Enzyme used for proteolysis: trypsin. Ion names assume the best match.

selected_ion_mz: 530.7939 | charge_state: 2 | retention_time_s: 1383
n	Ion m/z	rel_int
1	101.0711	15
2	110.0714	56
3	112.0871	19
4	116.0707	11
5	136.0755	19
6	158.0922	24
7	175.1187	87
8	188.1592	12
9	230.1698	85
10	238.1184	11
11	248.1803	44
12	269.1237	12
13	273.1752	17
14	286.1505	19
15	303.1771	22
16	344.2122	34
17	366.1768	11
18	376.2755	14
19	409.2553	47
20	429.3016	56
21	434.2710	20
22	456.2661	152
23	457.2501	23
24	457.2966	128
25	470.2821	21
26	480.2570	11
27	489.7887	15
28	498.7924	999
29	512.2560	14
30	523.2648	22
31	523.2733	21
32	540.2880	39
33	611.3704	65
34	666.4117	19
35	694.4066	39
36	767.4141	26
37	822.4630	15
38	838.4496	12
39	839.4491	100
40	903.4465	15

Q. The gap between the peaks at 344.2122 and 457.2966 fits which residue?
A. The distance between the peaks is 113.0844, which fits the residue mass of leucine or isoleucine (L/I), 113.0841.

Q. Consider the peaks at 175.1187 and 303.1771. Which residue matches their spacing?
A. Peak-to-peak difference 128.0584; matches glutamine (Q), residue mass 128.0586.

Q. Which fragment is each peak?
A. [(101.0711, "Imm-Q"), (112.0871, "Imm-R-NH3"), (158.0922, "y(1)-NH3"), (175.1187, "y(1)"), (230.1698, "whole tag"), (286.1505, "y(2)-NH3"), (303.1771, "y(2)"), (344.2122, "b(2)"), (429.3016, "a(3)"), (457.2966, "b(3)"), (498.7924, "precursor-CH4SO²⁺"), (540.2880, "y(5)-CH4SO"), (611.3704, "b(5)"), (694.4066, "b(6)-CH4SO"), (822.4630, "b(7)-CH4SO")]

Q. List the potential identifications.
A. (+229.16)-GGLPGM(+15.99)QR 0.99